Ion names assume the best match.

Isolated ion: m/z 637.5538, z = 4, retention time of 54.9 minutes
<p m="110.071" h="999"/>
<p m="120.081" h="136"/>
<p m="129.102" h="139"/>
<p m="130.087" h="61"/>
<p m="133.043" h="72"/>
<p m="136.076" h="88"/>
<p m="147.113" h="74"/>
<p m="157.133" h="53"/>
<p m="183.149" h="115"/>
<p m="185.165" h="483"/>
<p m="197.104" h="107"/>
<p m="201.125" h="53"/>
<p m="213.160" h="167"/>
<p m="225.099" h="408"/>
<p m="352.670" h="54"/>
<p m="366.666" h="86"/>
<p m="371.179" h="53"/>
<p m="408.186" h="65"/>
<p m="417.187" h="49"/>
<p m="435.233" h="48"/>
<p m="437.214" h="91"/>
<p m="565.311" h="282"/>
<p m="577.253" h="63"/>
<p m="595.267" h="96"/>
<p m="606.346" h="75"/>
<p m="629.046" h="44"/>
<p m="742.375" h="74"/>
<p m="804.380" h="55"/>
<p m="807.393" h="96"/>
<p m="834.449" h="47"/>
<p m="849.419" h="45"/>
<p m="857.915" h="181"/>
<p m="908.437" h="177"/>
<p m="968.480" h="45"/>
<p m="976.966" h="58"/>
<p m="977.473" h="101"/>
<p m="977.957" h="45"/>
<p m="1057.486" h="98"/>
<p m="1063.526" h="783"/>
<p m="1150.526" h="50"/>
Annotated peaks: {"147.113": "y1 +K", "565.311": "y4 +FRD", "807.393": "y13++", "857.915": "y14++ +T", "908.437": "y15++ +T", "976.966": "y16++ +H", "225.099": "b2 +HS", "435.233": "b4 +PI", "595.267": "b5 +C[+57.0215]", "366.666": "b6++ +H", "417.187": "b7++ +T", "129.102": "y1-H2O", "130.087": "y1-NH3", "577.253": "b5-H2O", "408.186": "b7-H2O++", "197.104": "a2", "110.071": "immonium H", "120.081": "immonium F", "133.043": "immonium C(cam)", "977.473": "y16++ isotope"}
Possible peptides:
1) HSPIC[+57.0215]HTTMAFLRDEADFRDK, probability 90%
Formula: C109H167N33O34S2; Backbone bonds with an ion: 8 of 20; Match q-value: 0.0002; Protein's organism: Homo sapiens; Stretches of unproven order: H1-S2, P3-I4, M9-D17, F18-D20

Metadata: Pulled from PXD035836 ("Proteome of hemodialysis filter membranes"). Derived from Homo sapiens. Proteins adsorbed to used hemodialysis filter membranes from end-stage renal disease patients were eluted with a chaotropic buffer and characterised by shotgun proteomics to define a core membrane-bound proteome. The design covers inter-patient variability (one dialyzer per patient, helixone versus standard polysulfone membranes) and intra-patient stability (four dialyzers of one patient over 10 days). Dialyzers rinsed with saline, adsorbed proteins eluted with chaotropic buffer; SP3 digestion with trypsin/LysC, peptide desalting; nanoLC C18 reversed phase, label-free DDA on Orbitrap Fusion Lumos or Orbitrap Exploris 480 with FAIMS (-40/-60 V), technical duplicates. Recorded for this sample: material: hemodialysis membrane eluate; clinical group: end stage renal disease; treatment: hemodialysis; extract: chaotropic buffer elution; time: day 5; method: Orbitrap Exploris 480 with FAIMS. The sample was digested using trypsin. Ion dissociation was performed by HCD.